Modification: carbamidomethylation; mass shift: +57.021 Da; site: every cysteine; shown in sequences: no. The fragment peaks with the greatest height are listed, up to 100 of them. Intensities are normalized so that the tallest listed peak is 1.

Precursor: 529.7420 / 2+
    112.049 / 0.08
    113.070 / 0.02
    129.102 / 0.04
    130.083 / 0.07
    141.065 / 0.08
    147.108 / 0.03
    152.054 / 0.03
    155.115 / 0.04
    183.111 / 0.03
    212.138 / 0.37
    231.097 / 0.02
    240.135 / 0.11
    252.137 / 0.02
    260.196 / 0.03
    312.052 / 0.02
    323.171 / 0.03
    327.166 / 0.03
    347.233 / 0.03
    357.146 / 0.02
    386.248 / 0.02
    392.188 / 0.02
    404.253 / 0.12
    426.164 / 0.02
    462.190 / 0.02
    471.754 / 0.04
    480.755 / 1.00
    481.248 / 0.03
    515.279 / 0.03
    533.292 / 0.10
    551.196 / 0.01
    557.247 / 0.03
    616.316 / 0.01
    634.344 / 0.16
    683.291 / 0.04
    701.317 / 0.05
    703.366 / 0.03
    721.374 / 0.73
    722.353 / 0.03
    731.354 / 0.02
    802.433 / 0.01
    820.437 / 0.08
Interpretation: GT[+79.9663]VSTEGSIK
Confidence: very high, 99%
Modifications: phosphorylation on T2; Residues the ladder does not order: G1-T2, I9-K10
Fragment assignments:
129.102  y1-H2O
141.065  b2-H3PO4
231.097  internal TE
240.135  b3-H3PO4
260.196  y2
327.166  b4-H3PO4
347.233  y3
404.253  y4
480.755  precursor-H3PO4++
515.279  y5-H2O
533.292  y5
557.247  b6-H3PO4
634.344  y6
701.317  b8-H3PO4
703.366  y7-H2O
721.374  y7
802.433  y8-H2O
820.437  y8

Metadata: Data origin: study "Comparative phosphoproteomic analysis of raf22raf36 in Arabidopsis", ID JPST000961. The sample was obtained from Arabidopsis thaliana. enzyme=trypsin. MS used: TripleTOF 5600.